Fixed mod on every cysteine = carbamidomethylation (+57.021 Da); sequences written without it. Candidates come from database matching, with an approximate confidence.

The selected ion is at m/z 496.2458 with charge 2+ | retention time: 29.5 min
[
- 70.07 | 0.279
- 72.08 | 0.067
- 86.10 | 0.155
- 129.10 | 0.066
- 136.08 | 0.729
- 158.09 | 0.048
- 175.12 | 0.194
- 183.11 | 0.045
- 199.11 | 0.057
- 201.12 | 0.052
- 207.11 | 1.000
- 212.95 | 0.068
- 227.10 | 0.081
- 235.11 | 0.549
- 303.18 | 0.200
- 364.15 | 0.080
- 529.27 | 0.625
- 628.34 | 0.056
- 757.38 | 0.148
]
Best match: AYEVPEAGR, 99%
Formula: C43H66N12O15
Calculated monoisotopic mass: 990.4771 Da
Precursor mass error: -0.0 ppm
Matched intensity: 91%
Backbone bonds with an ion: 5 of 8
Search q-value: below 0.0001
From protein: DNA gyrase subunit A (gyrA, A0A4Y3QLX1)
Protein positions: 589-597
Neutral mass: 990.477 Da
Residues whose order the peaks leave open: A1-Y2, P5-E6, A7-G8
Explained peaks:
P immonium: 70.07
V immonium: 72.08
Y immonium: 136.08
y1-17: 158.09
y1: 175.12
internal-PE-28: 199.11
a2: 207.11
internal-PE: 227.10
b2: 235.11
y3: 303.18
b3: 364.15
y5: 529.27
y6: 628.34
y7: 757.38

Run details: Source species: Microbacterium sp. LEw-1055. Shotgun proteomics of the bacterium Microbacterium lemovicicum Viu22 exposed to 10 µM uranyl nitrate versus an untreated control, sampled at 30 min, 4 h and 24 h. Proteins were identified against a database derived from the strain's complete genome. The sample: strain: Viu22. enzyme=trypsin. Instrument for these spectra: Q Exactive HF.